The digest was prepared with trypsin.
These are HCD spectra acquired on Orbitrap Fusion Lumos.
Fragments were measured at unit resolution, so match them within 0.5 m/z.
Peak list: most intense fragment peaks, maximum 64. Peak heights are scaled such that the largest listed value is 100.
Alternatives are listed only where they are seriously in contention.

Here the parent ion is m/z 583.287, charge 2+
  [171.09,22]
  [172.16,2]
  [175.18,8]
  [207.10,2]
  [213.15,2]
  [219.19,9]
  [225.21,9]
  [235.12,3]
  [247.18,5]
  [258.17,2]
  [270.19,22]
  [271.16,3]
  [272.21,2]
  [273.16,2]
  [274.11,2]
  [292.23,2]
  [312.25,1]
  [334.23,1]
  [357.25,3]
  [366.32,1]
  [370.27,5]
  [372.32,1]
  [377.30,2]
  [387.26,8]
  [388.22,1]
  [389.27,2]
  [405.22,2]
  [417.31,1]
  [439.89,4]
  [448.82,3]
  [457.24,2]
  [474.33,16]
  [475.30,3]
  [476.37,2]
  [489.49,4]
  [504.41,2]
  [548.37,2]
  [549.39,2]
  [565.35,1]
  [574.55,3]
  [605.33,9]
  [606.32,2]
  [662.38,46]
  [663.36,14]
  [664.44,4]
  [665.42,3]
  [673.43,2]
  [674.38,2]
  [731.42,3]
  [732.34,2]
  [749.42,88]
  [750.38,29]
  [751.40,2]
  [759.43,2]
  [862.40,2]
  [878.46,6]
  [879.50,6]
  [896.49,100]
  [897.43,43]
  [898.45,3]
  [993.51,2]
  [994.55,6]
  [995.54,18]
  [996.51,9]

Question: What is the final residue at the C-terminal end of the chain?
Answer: Arginine, R.

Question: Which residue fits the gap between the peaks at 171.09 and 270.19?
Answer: The match is valine (V): gap 99.10, residue mass 99.07.

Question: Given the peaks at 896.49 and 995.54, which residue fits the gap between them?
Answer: Gap 99.05: valine (V), residue mass 99.07.

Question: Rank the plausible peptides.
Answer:
#1 GLVFSGMSPDR [99%]

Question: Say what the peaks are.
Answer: 175.18 [y(1)+] | 387.26 [y(3)+] | 474.33 [y(4)+] | 605.33 [y(5)+] | 662.38 [y(6)+] | 749.42 [y(7)+] | 896.49 [y(8)+] | 448.82 [y(8)++] | 995.54 [y(9)+] | 171.09 [b(2)+] | 270.19 [b(3)+] | 273.16 [y(2)-NH3+] | 370.27 [y(3)-NH3+] | 457.24 [y(4)-NH3+] | 731.42 [y(7)-H2O+] | 878.46 [y(8)-H2O+] | 388.22 [y(3)+ 13C] | 475.30 [y(4)+ 13C] | 606.32 [y(5)+ 13C] | 663.36 [y(6)+ 13C] | 750.38 [y(7)+ 13C] | 897.43 [y(8)+ 13C] | 996.51 [y(9)+ 13C]

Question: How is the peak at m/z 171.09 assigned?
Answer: The signal at m/z 171.09 is annotated b(2)+: the first 2 residues (GL), charge 1+.